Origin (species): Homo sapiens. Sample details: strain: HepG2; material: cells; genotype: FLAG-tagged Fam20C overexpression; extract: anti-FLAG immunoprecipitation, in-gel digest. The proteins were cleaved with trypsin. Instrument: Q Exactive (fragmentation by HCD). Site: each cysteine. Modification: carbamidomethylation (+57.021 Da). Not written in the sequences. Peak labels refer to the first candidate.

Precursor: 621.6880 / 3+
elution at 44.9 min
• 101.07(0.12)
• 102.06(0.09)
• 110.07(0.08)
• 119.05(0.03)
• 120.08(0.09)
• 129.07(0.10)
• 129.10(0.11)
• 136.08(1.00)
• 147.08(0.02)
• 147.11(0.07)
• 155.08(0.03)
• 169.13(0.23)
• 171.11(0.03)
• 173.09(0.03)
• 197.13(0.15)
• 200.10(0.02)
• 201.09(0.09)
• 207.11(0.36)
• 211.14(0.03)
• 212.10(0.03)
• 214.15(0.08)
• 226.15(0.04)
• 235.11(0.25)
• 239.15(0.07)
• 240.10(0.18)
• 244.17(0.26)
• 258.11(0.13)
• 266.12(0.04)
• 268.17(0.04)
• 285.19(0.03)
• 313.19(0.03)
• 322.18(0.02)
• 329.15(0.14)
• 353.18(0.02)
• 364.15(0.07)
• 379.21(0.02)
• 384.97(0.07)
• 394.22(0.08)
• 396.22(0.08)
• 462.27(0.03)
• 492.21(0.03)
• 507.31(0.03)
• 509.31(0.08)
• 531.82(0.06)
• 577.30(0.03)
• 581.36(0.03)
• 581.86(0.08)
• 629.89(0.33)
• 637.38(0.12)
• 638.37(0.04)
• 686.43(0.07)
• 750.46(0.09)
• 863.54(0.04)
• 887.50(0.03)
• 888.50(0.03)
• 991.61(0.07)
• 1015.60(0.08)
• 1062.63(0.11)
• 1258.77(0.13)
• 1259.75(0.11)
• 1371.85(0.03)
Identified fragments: 147.11 (y1 +K); 244.17 (y2 +P); 637.38 (y5 +HQK); 750.46 (y6 +I); 863.54 (y7 +I); 991.61 (y8 +Q); 1062.63 (y9 +A); 531.82 (y9(2+)); 581.36 (y10(2+) +V); 1258.77 (y11 +P); 629.89 (y11(2+)); 1371.85 (y12 +L); 686.43 (y12(2+)); 235.11 (b2 +YA); 364.15 (b3 +E); 492.21 (b4 +Q); 129.10 (y1-H2O); 226.15 (y2-H2O); 207.11 (a2); 169.13 (internal PV-CO); 171.11 (internal VA); 173.09 (internal AE-CO); 197.13 (internal PV); 200.10 (internal AQ); 201.09 (internal AE); 211.14 (internal LP); 240.10 (internal EQ-H2O); 258.11 (internal EQ); 266.12 (internal HQ); 268.17 (internal PVA); 313.19 (internal AQI); 329.15 (internal AEQ); 379.21 (internal IHQ); 394.22 (internal HQK); 396.22 (internal PVAQ); 507.31 (internal IHQK); 509.31 (internal PVAQI); 101.07 (immonium Q); 102.06 (immonium E); 110.07 (immonium H); 136.08 (immonium Y)
Sequence: YAEQLPVAQIIHQKPK, 0.99
Mods: none; Elemental formula: C86H139N23O23; Calculated monoisotopic mass: 1862.0414 Da; Precursor error: +0.4 ppm; Intensity explained: 83%; Bond coverage: 12 of 15; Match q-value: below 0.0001; Taxon: Homo sapiens; Measured neutral mass: 1862.042 Da